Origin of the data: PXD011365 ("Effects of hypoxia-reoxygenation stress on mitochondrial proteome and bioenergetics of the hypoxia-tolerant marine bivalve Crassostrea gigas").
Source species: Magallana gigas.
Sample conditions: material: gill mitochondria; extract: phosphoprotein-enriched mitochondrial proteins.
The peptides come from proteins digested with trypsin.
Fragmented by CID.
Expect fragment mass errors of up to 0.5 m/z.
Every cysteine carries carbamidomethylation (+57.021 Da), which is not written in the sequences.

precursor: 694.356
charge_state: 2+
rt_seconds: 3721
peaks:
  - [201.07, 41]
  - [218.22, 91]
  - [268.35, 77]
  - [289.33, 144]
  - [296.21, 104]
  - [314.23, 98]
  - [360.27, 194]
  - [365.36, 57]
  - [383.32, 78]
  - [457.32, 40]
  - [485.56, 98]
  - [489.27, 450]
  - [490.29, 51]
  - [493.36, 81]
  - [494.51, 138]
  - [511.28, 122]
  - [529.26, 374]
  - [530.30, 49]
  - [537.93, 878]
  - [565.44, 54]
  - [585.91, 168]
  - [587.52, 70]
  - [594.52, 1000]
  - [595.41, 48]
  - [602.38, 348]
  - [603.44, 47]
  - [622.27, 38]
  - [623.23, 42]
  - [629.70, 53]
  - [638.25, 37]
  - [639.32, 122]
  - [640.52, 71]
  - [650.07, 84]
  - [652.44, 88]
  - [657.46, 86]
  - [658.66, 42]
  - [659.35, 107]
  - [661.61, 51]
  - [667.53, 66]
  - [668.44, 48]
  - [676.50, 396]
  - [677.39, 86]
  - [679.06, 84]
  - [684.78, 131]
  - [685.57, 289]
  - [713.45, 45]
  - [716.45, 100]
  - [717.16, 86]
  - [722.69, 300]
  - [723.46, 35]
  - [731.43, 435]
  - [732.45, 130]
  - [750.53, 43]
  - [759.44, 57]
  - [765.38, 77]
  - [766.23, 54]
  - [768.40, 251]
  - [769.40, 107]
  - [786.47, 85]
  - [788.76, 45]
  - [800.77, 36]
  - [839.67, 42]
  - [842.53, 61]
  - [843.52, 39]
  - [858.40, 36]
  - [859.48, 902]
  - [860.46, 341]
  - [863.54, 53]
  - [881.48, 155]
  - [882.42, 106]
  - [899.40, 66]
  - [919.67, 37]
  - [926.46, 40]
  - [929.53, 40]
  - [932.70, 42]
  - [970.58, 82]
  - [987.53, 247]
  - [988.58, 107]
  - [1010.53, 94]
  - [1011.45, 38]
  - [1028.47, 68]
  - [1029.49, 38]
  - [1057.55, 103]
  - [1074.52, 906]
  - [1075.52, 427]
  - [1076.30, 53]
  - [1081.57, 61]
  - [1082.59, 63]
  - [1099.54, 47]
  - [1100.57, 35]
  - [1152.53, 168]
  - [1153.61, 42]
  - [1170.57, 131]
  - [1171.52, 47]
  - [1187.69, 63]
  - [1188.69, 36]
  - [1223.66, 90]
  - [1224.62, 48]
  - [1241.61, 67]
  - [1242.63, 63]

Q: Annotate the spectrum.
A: 201.07 is b2, 218.22 is y2, 289.33 is y3, 296.21 is b3-H2O, 314.23 is b3, 360.27 is y4, 383.32 is b4-H2O, 489.27 is y5, 490.29 is y5 isotope, 494.51 is y9++, 511.28 is b5-H2O, 529.26 is b5, 530.30 is b5 isotope, 537.93 is y10++, 594.52 is y11++, 602.38 is y6, 603.44 is y6 isotope, 639.32 is b6-H2O, 657.46 is b6, 685.57 is prec-H2O++, 713.45 is y7-H2O, 731.43 is y7, 732.45 is y7 isotope, 768.40 is b7-H2O, 786.47 is b7, 842.53 is y8-NH3, 843.52 is y8-NH3 isotope, 859.48 is y8, 860.46 is y8 isotope, 881.48 is b8-H2O, 899.40 is b8, 970.58 is y9-NH3, 987.53 is y9, 988.58 is y9 isotope, 1010.53 is b9-H2O, 1028.47 is b9, 1029.49 is b9 isotope, 1057.55 is y10-NH3, 1074.52 is y10, 1075.52 is y10 isotope, 1081.57 is b10-H2O, 1082.59 is b10-NH3, 1099.54 is b10, 1100.57 is b10 isotope, 1152.53 is b11-H2O, 1170.57 is b11, 1171.52 is b11 isotope, 1187.69 is y11, 1188.69 is y11 isotope, 1223.66 is b12-H2O

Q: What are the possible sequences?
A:
1. EAISQQEIEAAAK, 0.99